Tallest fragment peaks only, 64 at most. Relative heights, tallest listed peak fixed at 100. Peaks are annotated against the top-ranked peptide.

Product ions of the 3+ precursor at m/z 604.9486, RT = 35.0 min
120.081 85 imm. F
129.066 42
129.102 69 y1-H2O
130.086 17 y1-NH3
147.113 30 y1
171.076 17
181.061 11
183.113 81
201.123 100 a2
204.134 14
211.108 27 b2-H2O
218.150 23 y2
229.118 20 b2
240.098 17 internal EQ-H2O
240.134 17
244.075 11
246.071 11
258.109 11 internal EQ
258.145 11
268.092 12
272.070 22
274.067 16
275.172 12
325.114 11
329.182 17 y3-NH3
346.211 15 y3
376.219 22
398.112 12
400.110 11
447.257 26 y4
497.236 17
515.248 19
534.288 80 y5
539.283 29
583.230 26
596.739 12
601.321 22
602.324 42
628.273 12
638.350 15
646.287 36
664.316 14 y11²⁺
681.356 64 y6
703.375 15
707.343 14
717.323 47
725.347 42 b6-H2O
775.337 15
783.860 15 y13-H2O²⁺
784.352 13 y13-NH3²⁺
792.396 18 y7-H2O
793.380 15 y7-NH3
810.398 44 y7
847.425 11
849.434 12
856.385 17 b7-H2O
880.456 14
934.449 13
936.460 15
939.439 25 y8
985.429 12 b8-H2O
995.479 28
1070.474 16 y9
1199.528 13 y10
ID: EVEQKEMEEFSTQAK
Match probability: 99%
Lower-ranked matches: none in contention
Mods: none
Monoisotopic mass: 1811.8247 Da
Precursor error: -0.4 ppm
Matched intensity: 53%
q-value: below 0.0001
From protein: Apolipoprotein M (A0A8C4EC96)
Neutral mass: 1811.824 Da
Order not fixed by the main ion series: E1-V2, E3-Q4
Further peaks fit a co-eluting peptide: KEADAMAVDGGQVYTAGK, 3+, precursor 604.29. Ions: y2 204.13, b2 258.15, y3 275.17, y4 376.22, b5 515.25, y5 539.28, y6 638.35, b6 646.29, b7 717.32, y9 880.46, y10 995.48

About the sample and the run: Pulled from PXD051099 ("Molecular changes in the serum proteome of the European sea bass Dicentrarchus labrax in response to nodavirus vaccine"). The origin of the sample is Dicentrarchus labrax. enzyme=trypsin. Source instrument: Orbitrap Exploris 480.